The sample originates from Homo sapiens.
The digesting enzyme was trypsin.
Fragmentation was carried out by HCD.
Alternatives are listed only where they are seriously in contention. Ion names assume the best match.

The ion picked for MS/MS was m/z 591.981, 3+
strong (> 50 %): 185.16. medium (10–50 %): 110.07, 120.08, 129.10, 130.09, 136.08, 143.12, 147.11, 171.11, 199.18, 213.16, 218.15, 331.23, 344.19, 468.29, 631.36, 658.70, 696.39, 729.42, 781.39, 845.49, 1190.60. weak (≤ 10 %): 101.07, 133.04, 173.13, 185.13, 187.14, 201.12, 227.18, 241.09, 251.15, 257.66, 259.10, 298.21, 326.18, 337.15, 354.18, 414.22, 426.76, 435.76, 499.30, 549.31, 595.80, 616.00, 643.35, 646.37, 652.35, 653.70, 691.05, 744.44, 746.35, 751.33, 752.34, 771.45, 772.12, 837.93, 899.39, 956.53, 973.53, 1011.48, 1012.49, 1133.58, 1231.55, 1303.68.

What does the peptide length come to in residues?
Number of residues: 17.

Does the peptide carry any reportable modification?
Yes. To be listed: carbamidomethylation on C9.

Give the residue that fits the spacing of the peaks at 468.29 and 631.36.
The separation is 163.07, consistent with tyrosine (Y) at residue mass 163.06.

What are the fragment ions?
m/z 147.11: y1
m/z 218.15: y2
m/z 331.23: y3
m/z 468.29: y4
m/z 631.36: y5
m/z 744.44: y6
m/z 845.49: y7
m/z 1133.58: y9
m/z 1190.60: y10
m/z 595.80: y10^2
m/z 1303.68: y11
m/z 652.35: y11^2
m/z 781.39: y15^2
m/z 837.93: y16^2
m/z 213.16: b2
m/z 129.10: y1-18
m/z 130.09: y1-17
m/z 201.12: y2-17
m/z 956.53: y8-17
m/z 1012.49: b11-18
m/z 185.16: a2
m/z 143.12: internal IG-28
m/z 171.11: internal IG
m/z 185.13: internal LA
m/z 251.15: internal HL
m/z 259.10: internal GGGS
m/z 414.22: internal LYH
m/z 101.07: Imm-Q
m/z 110.07: Imm-H
m/z 133.04: Imm-C(cam)
m/z 136.08: Imm-Y

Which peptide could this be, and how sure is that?
1. VIGGGSLGC[Carbamidomethyl]QTLYHLAK (0.99)

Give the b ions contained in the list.
b2.